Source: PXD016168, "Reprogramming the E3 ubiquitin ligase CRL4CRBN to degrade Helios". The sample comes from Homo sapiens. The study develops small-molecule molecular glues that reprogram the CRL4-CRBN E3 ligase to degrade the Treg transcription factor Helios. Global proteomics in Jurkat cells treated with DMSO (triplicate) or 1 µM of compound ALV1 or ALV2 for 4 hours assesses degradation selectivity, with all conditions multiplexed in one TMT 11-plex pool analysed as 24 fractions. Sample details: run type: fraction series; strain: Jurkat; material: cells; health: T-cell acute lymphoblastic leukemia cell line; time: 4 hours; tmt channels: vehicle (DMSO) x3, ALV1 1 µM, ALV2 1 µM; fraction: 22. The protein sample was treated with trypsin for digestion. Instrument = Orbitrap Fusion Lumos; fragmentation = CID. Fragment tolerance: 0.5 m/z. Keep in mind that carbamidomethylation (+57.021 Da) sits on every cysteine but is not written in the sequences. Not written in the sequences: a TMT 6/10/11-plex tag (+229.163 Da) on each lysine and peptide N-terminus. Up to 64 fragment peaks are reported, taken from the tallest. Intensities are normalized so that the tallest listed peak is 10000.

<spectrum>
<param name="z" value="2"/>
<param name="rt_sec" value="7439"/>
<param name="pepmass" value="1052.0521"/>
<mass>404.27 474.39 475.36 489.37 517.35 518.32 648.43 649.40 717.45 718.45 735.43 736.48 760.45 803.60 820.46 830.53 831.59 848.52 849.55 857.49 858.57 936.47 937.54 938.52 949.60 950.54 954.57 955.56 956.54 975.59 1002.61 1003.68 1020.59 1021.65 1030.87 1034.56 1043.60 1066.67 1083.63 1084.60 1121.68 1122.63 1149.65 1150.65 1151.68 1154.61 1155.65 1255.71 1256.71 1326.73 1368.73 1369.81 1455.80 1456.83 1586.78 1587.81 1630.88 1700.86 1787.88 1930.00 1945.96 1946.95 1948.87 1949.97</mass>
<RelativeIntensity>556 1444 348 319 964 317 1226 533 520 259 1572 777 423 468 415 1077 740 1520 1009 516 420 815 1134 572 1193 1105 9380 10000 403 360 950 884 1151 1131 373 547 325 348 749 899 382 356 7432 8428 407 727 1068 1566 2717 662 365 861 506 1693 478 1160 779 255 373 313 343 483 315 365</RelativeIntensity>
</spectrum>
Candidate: SSIMSITAEPPGNDSIVR
Match confidence: 0.99
Mods: only the fixed ones; Molecular formula: C86[13C]4H152N23[15N]O31S; Calculated monoisotopic mass: 2102.0881 Da; Precursor error: +0.8 ppm; Bonds covered: 11 of 17; Order taken from the database: S1-S2, G12-D14, S15-R18
Explained peaks:
* 954.57 = y9
* 1149.65 = b9
* 735.43 = b5
* 1255.71 = y12
* 848.52 = b6
* 474.39 = y4
* 648.43 = b4
* 949.60 = b7
* 1020.59 = b8
* 937.54 = y9-NH3
* 830.53 = b6-H2O
* 849.55 = b6 isotope
* 517.35 = b3
* 1002.61 = b8-H2O
* 936.47 = y9-H2O
* 736.48 = b5 isotope
* 1083.63 = y10
* 831.59 = b6-H2O isotope
* 1154.61 = y11
* 1326.73 = b11-NH3
* 938.52 = y9-NH3 isotope
* 404.27 = b2
* 649.40 = b4 isotope
* 717.45 = b5-H2O
* 857.49 = y8
* 1455.80 = y14
* 1586.78 = y15
* 760.45 = y7
* 820.46 = a6
* 1121.68 = a9
* 1368.73 = y13
* 475.36 = y4 isotope
* 1066.67 = y10-NH3
* 489.37 = a3
* 518.32 = b3 isotope